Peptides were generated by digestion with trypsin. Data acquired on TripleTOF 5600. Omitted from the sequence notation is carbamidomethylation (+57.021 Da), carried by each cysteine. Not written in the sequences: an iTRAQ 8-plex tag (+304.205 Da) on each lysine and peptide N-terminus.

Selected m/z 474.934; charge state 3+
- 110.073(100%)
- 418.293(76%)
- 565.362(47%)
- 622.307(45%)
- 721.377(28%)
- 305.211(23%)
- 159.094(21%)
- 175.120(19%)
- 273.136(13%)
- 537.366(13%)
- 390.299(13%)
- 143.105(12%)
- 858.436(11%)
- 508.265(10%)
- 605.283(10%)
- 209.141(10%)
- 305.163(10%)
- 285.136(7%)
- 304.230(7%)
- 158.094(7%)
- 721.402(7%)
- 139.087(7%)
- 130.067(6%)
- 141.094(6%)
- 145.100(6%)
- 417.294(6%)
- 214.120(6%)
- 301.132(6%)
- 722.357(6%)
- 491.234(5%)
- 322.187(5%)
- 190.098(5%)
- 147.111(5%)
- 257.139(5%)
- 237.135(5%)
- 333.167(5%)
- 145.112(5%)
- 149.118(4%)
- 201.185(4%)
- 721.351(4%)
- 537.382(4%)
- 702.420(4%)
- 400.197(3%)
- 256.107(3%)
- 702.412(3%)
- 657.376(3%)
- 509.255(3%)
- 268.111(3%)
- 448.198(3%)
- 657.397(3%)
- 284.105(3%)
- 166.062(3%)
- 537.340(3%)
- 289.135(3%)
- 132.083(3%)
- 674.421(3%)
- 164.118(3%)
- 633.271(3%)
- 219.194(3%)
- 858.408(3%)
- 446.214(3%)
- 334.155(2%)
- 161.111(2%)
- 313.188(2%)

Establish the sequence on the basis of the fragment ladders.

Converting the precursor at m/z 474.934 (3+) to neutral mass gives 1421.780 Da.

y series, C-terminal end first, starting from the mass of water plus a proton (19.018):
y1 175.120: +156.102 = R
y2 322.187: +147.067 = F
y3 508.265: +186.078 = W
y4 622.307: +114.042 = N
y5 721.377: +99.070 = V
y6 858.436: +137.059 = H
How far from the last y ion to MH+? 564.35 = a gap, perhaps F + L/I, after taking off the terminal +304.21

b ladder, starting at 1.007 for a proton, read from the N-terminus:
b1 418.293: +417.286 = L/I with the terminal +304.21
b2 565.362: +147.069 = F
b3 702.420: +137.058 = H

The spectrum matches IFHVNWFR, whose calculated mass is 1421.787 Da. The ladders do not distinguish L from I.

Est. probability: 0.99
Interpreted peaks: 175.120 (y1+) | 322.187 (y2+) | 508.265 (y3+) | 622.307 (y4+) | 721.377 (y5+) | 858.436 (y6+) | 418.293 (b1+) | 565.362 (b2+) | 702.420 (b3+) | 158.094 (y1-NH3+) | 305.163 (y2-NH3+) | 491.234 (y3-NH3+) | 605.283 (y4-NH3+) | 390.299 (a1+) | 537.366 (a2+) | 674.421 (a3+) | 214.120 (internal VN) | 237.135 (internal HV) | 334.155 (internal WF) | 400.197 (internal VNW) | 448.198 (internal NWF) | 110.073 (imm. H) | 159.094 (imm. W) | 305.211 (cleaved tag)